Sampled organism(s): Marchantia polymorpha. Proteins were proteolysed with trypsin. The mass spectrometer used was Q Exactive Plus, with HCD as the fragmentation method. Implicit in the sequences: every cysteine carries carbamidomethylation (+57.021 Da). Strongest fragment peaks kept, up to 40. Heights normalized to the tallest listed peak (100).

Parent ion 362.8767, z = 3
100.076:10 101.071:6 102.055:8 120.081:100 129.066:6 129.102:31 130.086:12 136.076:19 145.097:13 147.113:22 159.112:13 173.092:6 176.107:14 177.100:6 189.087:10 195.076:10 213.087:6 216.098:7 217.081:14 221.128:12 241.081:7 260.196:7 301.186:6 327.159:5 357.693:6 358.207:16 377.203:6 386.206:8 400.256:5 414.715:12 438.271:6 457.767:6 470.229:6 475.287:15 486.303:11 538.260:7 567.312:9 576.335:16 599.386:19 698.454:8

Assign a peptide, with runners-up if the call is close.
ATDTVIKGPGK (99%)

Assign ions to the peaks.
147.113 is y1; 301.186 is y3; 358.207 is y4; 486.303 is y5; 599.386 is y6; 698.454 is y7; 400.256 is y8(2+); 457.767 is y9(2+); 173.092 is b2; 129.102 is y1-H2O; 130.086 is y1-NH3; 470.229 is b5-H2O; 145.097 is a2

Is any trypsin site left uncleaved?
1 missed: after K7.

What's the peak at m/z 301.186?
The peak at m/z 301.186 is assigned to y3, which represents the last 3 residues (PGK), charge 1+.